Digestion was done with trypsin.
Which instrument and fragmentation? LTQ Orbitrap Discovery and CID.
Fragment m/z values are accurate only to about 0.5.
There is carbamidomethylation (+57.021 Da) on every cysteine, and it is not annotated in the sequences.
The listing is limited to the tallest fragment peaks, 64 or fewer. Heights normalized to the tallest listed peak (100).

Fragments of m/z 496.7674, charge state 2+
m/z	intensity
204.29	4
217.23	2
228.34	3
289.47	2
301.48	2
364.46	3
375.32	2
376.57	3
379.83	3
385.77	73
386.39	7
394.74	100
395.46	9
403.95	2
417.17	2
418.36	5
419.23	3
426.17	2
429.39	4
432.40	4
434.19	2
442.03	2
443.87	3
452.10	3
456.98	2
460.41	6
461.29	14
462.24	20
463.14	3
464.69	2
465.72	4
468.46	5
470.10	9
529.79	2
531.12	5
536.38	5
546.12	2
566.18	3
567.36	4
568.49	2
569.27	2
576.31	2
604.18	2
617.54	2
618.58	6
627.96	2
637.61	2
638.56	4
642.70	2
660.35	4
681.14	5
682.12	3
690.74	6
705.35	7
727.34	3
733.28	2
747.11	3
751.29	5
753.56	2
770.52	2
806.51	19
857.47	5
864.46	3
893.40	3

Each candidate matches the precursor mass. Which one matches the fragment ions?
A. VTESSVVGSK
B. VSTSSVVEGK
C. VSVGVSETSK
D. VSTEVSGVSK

The answer is B, VSTSSVVEGK.

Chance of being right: 0.99
Annotated peaks: y2 at 204.29 | b4 at 375.32 | y8-18^2 at 394.74 | y4 at 432.40 | b5 at 462.24 | b5 M+1 at 463.14 | b7 at 660.35 | y7 at 705.35 | y8 at 806.51 | y9 at 893.40